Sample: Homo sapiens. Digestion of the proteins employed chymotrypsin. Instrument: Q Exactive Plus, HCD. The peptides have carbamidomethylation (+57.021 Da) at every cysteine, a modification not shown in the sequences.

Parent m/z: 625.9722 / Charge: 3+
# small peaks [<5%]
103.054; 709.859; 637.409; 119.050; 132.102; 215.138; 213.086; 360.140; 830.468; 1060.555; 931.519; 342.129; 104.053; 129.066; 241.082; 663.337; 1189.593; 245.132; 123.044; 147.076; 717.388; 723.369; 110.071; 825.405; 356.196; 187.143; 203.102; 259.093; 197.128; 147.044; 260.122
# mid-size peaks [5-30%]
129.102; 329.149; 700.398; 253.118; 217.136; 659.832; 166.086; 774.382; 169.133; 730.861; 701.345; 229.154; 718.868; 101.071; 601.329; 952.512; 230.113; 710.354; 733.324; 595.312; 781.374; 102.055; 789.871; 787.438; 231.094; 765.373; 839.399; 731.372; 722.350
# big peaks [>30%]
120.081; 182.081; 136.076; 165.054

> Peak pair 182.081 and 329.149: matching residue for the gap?
The residue matching the gap of 147.068 is phenylalanine (F), residue mass 147.068.

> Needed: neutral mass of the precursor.
The calculation (m/z − 1.00728) × 3 returns 1874.895 Da.

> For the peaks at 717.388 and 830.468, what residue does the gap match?
gap=113.080; residue=leucine or isoleucine (L/I); residue mass=113.084

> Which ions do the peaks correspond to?
182.081	y_1
329.149	y_2
245.132	b_2
717.388	b_6
830.468	b_7
931.519	b_8
1060.555	b_9
1189.593	b_10
595.312	b_10^2
659.832	b_11^2
710.354	b_12^2
774.382	b_13^2
356.196	b_3-NH3
701.345	b_12-H2O^2
765.373	b_13-H2O^2
839.399	b_14-NH3^2
217.136	a_2
187.143	int. TL-CO
197.128	int. TL-H2O
215.138	int. TL
230.113	int. TQ
241.082	int. EE-H2O
259.093	int. EE
342.129	int. TEE-H2O
360.140	int. TEE
101.071	Imm-Q
102.055	Imm-E
104.053	Imm-M
120.081	Imm-F
136.076	Imm-Y

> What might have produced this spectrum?
LMKKDTLTEEETQFY
Certainty: 0.99
Other candidates: none

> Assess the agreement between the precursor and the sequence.
Calculated m/z 625.9730 implies an error of -1.3 ppm.

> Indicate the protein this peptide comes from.
Serine/threonine-protein kinase 38 (STK38, Q15208), residues 178 to 192; the same sequence is also encoded elsewhere (other genes: 1).